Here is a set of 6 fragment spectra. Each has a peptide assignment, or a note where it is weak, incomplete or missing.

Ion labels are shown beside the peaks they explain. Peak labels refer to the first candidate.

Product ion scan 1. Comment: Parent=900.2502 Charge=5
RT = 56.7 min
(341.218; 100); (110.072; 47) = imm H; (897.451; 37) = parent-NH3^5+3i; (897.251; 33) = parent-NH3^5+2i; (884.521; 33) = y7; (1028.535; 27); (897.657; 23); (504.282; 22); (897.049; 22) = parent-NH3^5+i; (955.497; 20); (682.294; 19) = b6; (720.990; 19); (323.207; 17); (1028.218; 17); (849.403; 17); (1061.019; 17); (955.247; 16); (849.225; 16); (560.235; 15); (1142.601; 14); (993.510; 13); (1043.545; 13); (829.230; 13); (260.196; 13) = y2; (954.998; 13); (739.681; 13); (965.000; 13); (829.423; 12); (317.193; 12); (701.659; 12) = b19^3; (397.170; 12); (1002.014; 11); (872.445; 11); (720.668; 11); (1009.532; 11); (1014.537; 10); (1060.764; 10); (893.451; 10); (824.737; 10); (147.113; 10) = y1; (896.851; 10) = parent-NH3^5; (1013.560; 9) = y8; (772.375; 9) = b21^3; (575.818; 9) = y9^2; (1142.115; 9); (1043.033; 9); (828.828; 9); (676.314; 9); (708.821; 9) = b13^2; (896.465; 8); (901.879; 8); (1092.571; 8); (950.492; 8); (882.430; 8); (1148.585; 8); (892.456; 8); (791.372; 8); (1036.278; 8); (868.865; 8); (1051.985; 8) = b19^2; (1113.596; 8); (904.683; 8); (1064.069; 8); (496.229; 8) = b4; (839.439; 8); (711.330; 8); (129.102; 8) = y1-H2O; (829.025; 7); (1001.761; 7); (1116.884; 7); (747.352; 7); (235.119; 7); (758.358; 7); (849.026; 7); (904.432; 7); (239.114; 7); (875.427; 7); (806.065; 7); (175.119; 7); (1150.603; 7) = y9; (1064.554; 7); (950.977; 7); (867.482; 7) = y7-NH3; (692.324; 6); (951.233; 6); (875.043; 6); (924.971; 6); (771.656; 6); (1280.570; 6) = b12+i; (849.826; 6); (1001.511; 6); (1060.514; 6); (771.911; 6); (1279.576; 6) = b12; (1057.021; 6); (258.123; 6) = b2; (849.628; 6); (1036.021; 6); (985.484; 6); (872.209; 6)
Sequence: WATHGEPSEVNAHPHVSEHIVVVH[Carbamidomethyl]NGIIENHEPLREELK 0.10 or WATHGEPSEVNAHPH[Carbamidomethyl]VSEHIVVVHNGIIENHEPLREELK 0.10 or WATHGEPSEVNAHPHVSEH[Carbamidomethyl]IVVVHNGIIENHEPLREELK 0.10

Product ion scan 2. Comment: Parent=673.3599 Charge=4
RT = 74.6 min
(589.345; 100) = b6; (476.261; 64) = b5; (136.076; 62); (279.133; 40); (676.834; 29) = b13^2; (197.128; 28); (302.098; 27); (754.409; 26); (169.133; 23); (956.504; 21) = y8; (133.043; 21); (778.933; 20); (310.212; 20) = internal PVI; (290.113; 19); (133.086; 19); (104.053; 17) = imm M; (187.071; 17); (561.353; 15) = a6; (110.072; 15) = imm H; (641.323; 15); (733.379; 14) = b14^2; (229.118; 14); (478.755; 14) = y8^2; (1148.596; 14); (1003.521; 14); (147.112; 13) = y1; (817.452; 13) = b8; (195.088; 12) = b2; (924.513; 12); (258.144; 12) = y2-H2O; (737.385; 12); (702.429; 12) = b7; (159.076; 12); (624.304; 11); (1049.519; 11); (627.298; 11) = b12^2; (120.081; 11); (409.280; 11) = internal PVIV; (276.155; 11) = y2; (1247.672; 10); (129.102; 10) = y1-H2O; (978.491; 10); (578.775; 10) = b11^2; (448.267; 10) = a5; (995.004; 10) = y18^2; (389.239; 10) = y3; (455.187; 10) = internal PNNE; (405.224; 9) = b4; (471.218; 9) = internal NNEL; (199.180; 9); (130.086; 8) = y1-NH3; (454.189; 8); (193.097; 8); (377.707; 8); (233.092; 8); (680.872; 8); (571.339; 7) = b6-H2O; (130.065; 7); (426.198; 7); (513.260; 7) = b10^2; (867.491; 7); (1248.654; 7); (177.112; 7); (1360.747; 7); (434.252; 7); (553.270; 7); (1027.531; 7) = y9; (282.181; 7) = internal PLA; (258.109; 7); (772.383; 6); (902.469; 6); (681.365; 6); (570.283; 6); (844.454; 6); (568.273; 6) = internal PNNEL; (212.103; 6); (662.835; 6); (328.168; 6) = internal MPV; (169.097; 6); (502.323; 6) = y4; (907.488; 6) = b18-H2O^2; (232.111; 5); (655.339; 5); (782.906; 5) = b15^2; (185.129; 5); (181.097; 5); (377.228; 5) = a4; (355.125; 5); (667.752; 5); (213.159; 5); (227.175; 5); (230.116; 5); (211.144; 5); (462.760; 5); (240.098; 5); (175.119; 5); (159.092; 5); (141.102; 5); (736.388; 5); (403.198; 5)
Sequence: HGPLALIDADMPVIVVAPNNELLEK, carrying a sodium ion in place of a proton (+21.982 Da) at an undetermined site 0.90

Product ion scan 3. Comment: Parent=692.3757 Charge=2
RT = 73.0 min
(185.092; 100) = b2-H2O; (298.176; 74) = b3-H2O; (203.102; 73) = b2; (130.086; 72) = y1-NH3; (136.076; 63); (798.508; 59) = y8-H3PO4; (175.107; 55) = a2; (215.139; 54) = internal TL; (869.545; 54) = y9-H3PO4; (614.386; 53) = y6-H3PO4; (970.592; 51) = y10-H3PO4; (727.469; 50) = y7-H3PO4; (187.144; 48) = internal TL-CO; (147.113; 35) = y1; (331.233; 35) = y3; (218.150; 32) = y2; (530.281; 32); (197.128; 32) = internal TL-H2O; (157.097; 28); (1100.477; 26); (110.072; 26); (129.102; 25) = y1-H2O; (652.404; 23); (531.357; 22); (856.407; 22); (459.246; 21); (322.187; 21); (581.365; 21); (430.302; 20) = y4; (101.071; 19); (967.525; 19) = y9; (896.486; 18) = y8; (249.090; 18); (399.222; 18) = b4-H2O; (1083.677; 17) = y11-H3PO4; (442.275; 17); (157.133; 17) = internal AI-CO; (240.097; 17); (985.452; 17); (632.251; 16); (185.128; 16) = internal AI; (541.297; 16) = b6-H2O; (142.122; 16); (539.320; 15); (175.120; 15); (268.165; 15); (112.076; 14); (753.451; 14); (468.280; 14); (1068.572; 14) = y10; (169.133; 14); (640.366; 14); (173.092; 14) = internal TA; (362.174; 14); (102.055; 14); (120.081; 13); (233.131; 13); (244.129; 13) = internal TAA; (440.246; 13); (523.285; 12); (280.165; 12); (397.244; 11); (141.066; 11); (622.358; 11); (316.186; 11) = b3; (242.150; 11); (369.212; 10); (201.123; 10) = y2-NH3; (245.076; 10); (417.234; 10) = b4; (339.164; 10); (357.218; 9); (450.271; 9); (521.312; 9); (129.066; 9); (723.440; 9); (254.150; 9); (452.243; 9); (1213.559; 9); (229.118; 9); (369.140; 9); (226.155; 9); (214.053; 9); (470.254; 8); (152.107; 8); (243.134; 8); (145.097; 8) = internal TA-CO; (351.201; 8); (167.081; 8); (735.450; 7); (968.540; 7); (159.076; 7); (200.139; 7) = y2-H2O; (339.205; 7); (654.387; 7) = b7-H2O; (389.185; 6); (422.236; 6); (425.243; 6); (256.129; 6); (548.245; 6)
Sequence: TTLTAAIT[Phospho]TVLAK 0.85 or TTLTAAITT[Phospho]VLAK 0.10
Precursor mass error: -3.9 ppm; Matched intensity: 55%

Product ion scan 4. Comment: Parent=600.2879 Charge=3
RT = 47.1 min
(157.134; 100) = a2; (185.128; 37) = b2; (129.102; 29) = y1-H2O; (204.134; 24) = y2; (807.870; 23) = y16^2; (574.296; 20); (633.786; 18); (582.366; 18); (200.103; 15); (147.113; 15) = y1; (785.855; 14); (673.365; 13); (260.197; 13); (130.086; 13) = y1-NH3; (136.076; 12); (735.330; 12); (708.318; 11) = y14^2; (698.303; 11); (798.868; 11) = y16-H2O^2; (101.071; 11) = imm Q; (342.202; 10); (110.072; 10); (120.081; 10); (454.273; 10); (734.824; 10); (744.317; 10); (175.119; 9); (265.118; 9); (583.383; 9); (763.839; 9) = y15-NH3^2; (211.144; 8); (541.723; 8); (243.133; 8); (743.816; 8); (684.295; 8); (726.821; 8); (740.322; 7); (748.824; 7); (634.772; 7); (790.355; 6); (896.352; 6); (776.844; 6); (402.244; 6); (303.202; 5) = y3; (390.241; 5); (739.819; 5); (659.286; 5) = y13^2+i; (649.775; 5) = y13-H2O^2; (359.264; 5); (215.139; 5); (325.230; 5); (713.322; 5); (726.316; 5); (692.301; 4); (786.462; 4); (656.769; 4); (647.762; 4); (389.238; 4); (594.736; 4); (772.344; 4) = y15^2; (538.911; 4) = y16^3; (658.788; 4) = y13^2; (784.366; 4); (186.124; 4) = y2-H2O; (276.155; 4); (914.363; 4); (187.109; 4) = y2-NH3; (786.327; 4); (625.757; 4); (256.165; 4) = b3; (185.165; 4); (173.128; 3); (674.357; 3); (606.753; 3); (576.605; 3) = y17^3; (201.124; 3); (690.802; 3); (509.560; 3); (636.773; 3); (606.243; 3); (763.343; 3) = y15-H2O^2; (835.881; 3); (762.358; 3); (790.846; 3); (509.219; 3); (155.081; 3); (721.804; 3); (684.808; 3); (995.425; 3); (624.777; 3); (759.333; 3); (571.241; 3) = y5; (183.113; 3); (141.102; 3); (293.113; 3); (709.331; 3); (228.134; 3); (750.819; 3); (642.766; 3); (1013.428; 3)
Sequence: AIAQVGTISANSDETVGK with a calcium ion in place of two protons (+37.947 Da); the site is not settled 0.40

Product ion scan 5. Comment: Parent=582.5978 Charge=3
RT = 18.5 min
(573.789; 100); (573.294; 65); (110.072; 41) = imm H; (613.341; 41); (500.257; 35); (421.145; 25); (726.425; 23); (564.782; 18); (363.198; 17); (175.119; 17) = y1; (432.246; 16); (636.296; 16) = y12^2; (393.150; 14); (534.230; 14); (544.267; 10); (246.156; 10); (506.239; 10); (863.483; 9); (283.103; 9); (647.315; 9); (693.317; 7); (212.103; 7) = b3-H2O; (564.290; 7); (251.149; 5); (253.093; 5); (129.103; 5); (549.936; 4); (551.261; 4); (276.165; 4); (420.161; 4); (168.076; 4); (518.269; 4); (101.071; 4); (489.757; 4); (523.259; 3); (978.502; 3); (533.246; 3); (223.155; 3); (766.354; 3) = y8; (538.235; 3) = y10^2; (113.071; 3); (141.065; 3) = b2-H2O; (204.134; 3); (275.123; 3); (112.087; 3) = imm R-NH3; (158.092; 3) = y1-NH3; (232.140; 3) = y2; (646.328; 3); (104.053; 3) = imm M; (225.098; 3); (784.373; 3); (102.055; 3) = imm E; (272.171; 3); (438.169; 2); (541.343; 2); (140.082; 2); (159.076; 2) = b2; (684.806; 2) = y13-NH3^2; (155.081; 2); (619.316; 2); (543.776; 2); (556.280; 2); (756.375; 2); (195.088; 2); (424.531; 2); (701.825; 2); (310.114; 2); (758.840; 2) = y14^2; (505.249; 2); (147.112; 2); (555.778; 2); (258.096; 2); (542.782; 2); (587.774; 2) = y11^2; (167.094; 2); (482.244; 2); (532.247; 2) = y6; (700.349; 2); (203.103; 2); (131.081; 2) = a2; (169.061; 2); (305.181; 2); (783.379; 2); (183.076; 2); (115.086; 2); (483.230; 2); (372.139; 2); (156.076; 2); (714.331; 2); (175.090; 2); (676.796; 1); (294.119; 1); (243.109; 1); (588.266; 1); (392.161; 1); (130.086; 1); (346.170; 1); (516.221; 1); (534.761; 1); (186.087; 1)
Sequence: GTAMNPVDH[Carbamidomethyl]PHGGGEGR 0.60 or GTAMNPVDHPH[Carbamidomethyl]GGGEGR 0.05 or GTAMNPVD[Carbamidomethyl]HPHGGGEGR 0.05

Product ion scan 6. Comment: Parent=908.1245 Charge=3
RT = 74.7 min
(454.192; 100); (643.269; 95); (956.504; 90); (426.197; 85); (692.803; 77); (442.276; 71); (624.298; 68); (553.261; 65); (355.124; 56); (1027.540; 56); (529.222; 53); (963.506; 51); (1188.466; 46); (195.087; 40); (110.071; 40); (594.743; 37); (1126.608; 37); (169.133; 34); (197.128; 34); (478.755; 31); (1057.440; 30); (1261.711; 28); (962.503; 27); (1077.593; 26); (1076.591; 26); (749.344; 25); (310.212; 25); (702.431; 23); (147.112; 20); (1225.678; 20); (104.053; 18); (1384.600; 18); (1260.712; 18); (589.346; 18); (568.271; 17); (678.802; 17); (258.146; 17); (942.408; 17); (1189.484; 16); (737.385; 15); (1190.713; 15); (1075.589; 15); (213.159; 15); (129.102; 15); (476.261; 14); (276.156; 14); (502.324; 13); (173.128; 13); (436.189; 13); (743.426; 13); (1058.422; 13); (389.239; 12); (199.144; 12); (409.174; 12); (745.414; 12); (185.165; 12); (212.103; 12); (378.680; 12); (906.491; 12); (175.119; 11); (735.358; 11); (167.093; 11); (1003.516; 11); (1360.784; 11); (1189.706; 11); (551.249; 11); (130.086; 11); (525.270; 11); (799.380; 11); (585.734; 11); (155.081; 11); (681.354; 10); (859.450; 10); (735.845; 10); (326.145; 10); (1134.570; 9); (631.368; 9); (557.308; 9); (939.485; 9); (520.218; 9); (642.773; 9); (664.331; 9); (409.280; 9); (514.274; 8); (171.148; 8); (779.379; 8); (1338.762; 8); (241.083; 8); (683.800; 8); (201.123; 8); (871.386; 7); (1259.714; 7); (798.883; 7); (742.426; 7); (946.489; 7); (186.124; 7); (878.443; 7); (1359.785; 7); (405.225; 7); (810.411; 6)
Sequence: no reliable match

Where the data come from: Proteins were digested with trypsin. The instrument was Q Exactive HF, and the fragmentation method was HCD.